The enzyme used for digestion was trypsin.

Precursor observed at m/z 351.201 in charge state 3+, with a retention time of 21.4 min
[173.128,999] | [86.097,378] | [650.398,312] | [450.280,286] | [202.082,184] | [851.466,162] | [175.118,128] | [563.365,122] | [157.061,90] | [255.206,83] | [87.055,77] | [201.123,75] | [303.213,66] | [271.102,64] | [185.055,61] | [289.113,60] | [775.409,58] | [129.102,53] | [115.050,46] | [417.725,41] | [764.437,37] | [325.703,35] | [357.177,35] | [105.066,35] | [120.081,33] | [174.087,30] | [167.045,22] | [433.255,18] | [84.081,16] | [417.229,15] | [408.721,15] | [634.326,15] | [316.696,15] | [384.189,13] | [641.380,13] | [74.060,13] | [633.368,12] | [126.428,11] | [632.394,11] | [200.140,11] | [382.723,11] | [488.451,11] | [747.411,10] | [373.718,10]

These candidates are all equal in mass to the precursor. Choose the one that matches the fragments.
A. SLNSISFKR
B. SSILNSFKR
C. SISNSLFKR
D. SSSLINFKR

SISNSLFKR, option C. Per candidate, the matched b and y ions number 7 for A, 5 for B, 10 for C and 3 for D.

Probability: 99%
Fragment annotation: 84.081 imm. K-17, 86.097 imm. L/I, 87.055 imm. N, 120.081 imm. F, 173.128 a2, 174.087 internal SN-28, 175.118 y1, 201.123 b2, 202.082 internal SN, 271.102 internal SNS-18, 289.113 internal SNS, 303.213 y2, 316.696 y5-18^2, 325.703 y5^2, 373.718 y6-18^2, 382.723 y6^2, 384.189 b4-18, 417.229 y7-18^2, 417.725 y7-17^2, 433.255 y3-17, 450.280 y3, 563.365 y4, 632.394 y5-18, 633.368 y5-17, 650.398 y5, 747.411 y6-17, 764.437 y6, 851.466 y7